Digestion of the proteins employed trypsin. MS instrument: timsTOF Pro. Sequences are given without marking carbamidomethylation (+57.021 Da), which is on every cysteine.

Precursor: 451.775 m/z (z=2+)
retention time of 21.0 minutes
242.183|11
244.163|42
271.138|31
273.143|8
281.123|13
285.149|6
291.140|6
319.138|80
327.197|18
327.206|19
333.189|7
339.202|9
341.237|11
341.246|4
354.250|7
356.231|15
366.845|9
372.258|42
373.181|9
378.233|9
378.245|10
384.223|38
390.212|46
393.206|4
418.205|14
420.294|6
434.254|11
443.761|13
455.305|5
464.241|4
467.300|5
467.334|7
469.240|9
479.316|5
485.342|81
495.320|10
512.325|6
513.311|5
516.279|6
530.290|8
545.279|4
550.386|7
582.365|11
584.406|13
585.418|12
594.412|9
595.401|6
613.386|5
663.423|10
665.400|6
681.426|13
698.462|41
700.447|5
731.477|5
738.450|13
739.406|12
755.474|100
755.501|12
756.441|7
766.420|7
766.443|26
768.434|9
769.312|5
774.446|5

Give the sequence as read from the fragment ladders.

Precursor at m/z 451.775 and 2+, hence neutral mass 901.535 Da.

Stepping through the y ions from the C-terminus, beginning from water plus a proton (19.018):
y2 244.163: +225.145 = a gap consistent with K + P
y3 372.258: +128.095 = K
y4 485.342: +113.084 = L/I
y5 584.406: +99.064 = V
y6 698.462: +114.056 = N
y7 755.474: +57.012 = G
From the last y ion to the whole peptide (MH+): 147.07 = F

In the b series, reading runs from the N-terminus and begins at a proton (1.007):
b? 319.138: +318.131 = an unresolved gap
b? 418.205: +99.067 = V
b? 756.441: +338.236 = an unresolved gap
Whole peptide (MH+, less water) minus the last b ion: 128.09 = K

b 756.441 plus y 244.163 differs from the neutral mass plus two protons by 97.05 = P

So the match is FGNVLKPK, and its mass works out to 901.539 Da. The masses do not tell L from I, so that choice is not read from the ladders.

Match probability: 0.99
Annotated peaks: y2 = 244.163, y3 = 372.258, y4 = 485.342, y5 = 584.406, y6 = 698.462, y7 = 755.474, y7(2+) = 378.245, b3 = 319.138, b4 = 418.205, b7 = 756.441, y3-18 = 354.250, y4-18 = 467.334, y6-17 = 681.426, y7-17 = 738.450, b7-17 = 739.406, a3 = 291.140, a4 = 390.212, internal LK = 242.183, internal GNV = 271.138, internal GNVL = 384.223